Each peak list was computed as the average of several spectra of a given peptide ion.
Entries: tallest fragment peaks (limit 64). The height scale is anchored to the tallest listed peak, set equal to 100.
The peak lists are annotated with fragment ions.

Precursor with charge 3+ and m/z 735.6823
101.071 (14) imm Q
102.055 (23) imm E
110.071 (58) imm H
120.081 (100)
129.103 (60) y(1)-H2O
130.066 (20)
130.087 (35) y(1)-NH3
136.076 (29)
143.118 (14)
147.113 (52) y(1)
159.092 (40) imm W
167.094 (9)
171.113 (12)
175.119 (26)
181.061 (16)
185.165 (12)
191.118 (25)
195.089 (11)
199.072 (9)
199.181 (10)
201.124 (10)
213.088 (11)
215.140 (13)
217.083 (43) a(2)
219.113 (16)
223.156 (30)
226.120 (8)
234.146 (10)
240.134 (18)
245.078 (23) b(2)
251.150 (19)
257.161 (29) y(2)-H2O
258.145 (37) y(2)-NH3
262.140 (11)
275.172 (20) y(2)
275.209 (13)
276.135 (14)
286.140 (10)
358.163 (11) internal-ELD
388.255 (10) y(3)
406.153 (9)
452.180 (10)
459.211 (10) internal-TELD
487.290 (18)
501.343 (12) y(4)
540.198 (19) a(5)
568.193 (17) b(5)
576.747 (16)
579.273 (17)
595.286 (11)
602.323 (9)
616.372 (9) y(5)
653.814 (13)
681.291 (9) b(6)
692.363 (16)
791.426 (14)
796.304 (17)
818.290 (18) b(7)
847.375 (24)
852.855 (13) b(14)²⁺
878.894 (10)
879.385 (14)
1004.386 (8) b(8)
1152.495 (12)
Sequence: DEEGHIDWLETELDLIQK plus a sodium ion in place of a proton (+21.982 Da), site not determined [very strong]
Protein match: Bacterioferritin (bfr, P0ABD3); Residues: 126-143; Organism: Escherichia coli

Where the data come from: Sample origin: Escherichia coli. Peptides were fragmented with HCD.